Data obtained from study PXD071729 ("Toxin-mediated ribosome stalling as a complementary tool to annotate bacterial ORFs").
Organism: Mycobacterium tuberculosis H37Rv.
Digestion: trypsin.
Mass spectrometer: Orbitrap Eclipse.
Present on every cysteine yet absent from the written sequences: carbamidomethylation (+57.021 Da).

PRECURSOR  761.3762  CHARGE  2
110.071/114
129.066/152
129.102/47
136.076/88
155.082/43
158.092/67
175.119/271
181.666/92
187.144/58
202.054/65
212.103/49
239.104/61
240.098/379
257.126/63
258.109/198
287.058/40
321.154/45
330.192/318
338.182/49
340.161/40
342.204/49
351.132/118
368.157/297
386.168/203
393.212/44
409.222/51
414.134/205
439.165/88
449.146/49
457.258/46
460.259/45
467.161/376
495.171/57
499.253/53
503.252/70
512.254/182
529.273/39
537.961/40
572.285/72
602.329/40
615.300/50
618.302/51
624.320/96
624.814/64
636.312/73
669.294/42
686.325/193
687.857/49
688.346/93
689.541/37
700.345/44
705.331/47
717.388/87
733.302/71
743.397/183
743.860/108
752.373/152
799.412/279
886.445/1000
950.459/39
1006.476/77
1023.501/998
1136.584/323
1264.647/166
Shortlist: {"EQQLHSLNYAYR": 0.99}
Precursor mass error: +0.4 ppm | Bond coverage: 10 of 11 | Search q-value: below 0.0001 | Organism: Mycobacterium tuberculosis | Neutral mass: 1520.738 Da | Residues whose order the peaks leave open: E1-Q2
Matched peaks: 110.071 imm. H, 136.076 imm. Y, 158.092 y1-NH3, 175.119 y1, 240.098 b2-H2O, 257.126 int(QQ), 258.109 b2, 321.154 y2-NH3, 338.182 y2, 368.157 b3-H2O, 386.168 b3, 409.222 y3, 499.253 b4, 503.252 y8-H2O²⁺, 512.254 y8²⁺, 572.285 y4, 618.302 b5-H2O, 624.320 y10-NH3²⁺, 636.312 b5, 669.294 y5-NH3, 686.325 y5, 687.857 y11-H2O²⁺, 688.346 y11-NH3²⁺, 705.331 b6-H2O, 752.373 precursor-H2O²⁺, 799.412 y6, 886.445 y7, 950.459 b8, 1006.476 y8-NH3, 1023.501 y8, 1136.584 y9, 1264.647 y10